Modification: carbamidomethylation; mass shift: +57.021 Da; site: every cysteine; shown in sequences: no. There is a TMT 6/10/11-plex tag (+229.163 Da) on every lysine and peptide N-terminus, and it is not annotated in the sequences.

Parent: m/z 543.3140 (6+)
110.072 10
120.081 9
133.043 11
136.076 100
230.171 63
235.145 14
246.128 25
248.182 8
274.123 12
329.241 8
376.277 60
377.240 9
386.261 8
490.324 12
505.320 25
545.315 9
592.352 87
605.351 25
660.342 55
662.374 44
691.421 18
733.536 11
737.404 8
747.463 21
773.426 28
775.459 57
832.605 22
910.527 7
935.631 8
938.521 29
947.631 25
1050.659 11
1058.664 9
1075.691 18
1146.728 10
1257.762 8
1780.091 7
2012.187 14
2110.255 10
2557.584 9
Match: VTDDLVCLVYKTDQAQDVKK (prob. 99%)
Modified residues: only the fixed ones | Chemical formula: C133[13C]16H248N30[15N]4O43S | Calculated monoisotopic mass: 3253.8403 Da | Mass error: +0.0 ppm | Share of listed intensity explained: 53% | Species: Homo sapiens | Residues whose order the peaks leave open: T2-D3, V6-L8, V9-Q14
Fragment matches: 376.277 -> y1 | 733.536 -> y2 | 832.605 -> y3 | 947.631 -> y4 | 1075.691 -> y5 | 1146.728 -> y6 | 2110.255 -> y12 | 329.241 -> b1 | 545.315 -> b3 | 660.342 -> b4 | 773.426 -> b5 | 1058.664 -> y5-NH3 | 1257.762 -> y7-NH3 | 246.128 -> internal-CL-CO | 274.123 -> internal-CL | 737.404 -> internal-YKTD | 133.043 -> immonium C(cam) | 136.076 -> immonium Y | 230.171 -> tag ion

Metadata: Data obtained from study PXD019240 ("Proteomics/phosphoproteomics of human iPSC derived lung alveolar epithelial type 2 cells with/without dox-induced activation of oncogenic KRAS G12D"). The origin of the sample is Homo sapiens. Sample conditions: strain: iPSC line with NKX2-1 GFP and SFTPC tdTomato reporters; material: iPSC-derived alveolar epithelial type 2 cells; genotype: doxycycline-inducible KRAS G12D in AAVS1; extract: whole proteome; tmt mix: doxycycline vs vehicle. Peptides were generated by digestion with trypsin. The measurements were made on Q Exactive HF-X. The software merged each recognised isotope cluster into one peak at charge 1.